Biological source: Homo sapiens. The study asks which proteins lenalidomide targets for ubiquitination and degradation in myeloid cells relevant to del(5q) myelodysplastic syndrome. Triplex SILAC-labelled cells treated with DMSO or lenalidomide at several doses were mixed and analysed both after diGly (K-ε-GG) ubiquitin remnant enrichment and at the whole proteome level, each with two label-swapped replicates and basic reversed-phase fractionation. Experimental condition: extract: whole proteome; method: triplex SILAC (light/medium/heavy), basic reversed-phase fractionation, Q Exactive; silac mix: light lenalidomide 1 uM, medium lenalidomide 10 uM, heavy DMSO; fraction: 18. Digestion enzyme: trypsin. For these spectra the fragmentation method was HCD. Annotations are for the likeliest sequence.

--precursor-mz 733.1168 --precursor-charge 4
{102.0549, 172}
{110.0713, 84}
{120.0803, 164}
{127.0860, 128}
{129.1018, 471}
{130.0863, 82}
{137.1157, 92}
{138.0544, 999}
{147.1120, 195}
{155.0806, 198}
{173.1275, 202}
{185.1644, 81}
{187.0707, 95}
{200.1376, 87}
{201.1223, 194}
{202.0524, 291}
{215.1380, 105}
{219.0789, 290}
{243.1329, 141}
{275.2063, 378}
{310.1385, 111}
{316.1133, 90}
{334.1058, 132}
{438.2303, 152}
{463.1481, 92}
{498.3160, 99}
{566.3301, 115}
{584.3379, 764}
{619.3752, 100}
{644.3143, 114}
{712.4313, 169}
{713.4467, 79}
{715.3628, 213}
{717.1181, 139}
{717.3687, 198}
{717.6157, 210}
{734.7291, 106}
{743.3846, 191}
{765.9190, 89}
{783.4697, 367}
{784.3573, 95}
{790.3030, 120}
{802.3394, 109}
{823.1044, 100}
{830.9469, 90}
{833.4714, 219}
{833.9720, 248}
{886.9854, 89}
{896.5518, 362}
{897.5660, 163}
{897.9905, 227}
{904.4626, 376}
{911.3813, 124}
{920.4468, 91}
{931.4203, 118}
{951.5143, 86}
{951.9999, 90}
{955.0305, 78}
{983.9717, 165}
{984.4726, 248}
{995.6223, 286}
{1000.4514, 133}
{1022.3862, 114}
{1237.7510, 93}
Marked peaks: 147.1120 = y1 +K | 275.2063 = y2 +K | 584.3379 = y5 +PPD | 712.4313 = y6 +K | 783.4697 = y7 +A | 896.5518 = y8 +L | 995.6223 = y9 +V | 498.3160 = y9^2 | 1237.7510 = y11 +EI | 619.3752 = y11^2 | 833.4714 = y15^2 | 897.9905 = y16^2 +E | 823.1044 = y22^3 | 904.4626 = y24^3 +DE | 219.0789 = b2 +AM(+15.99) | 334.1058 = b3 +D | 463.1481 = b4 +E | 1022.3862 = b9 | 911.3813 = b16^2 | 129.1018 = y1-18 | 130.0863 = y1-17 | 566.3301 = y5-18 | 155.0806 = b2-64 | 717.1181 = prec-64^4 | 187.0707 = int EG | 200.1376 = int AK | 215.1380 = int EI-28 | 243.1329 = int EI | 310.1385 = int PPD | 316.1133 = int EGE | 438.2303 = int KPPD | 102.0549 = imm(E) | 717.3687 = prec-64^4 13C | 717.6157 = prec-64^4 13C2 | 833.9720 = y15^2 13C
Ranked matches:
  AM(+15.99)DEMNGKEIEGEEIEIVLAKPPDKK: confident, 99%
Modified residues: oxidation on M2; Elemental formula: C125H209N31O45S2; Share of listed intensity explained: 60%; Protein's organism: Homo sapiens; Neutral mass: 2928.438 Da